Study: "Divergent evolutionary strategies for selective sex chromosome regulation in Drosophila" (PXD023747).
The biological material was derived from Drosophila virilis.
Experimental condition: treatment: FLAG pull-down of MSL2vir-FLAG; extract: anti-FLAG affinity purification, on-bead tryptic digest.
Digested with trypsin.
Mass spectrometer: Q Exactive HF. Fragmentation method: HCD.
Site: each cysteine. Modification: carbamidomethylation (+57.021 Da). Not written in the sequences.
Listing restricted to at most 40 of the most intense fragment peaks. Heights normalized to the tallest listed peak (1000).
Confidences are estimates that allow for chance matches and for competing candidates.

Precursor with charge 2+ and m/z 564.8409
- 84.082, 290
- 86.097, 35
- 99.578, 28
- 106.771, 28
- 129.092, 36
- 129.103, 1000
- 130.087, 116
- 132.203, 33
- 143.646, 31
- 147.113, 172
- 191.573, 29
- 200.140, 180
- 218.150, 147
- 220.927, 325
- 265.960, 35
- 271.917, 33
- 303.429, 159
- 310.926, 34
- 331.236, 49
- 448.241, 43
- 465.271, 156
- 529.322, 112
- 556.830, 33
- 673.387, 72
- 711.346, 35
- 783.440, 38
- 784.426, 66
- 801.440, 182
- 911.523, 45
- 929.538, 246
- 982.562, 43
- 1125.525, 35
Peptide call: AKKQNVELAK [secure]
PTMs: none; Mass error: +0.9 ppm; Explained intensity: 76%; Bonds covered: 7 of 9; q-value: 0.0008; Protein match: Large ribosomal subunit protein uL4 C-terminal domain-containing protein (Dvir\GJ10395, B4M6G6); Protein positions: 358-367; Protein's organism: Drosophila virilis; Residues the ladder does not order: N5-E7
Peak annotations: 129.103 [y1-H2O], 84.082 [imm. K-NH3], 929.538 [y8], 801.440 [y7], 200.140 [b2], 147.113 [y1], 465.271 [y8++], 218.150 [y2], 130.087 [y1-NH3], 529.322 [y9++], 673.387 [y6], 784.426 [y7-NH3], 331.236 [y3], 911.523 [b8], 982.562 [b9], 783.440 [y7-H2O], 86.097 [imm. L/I]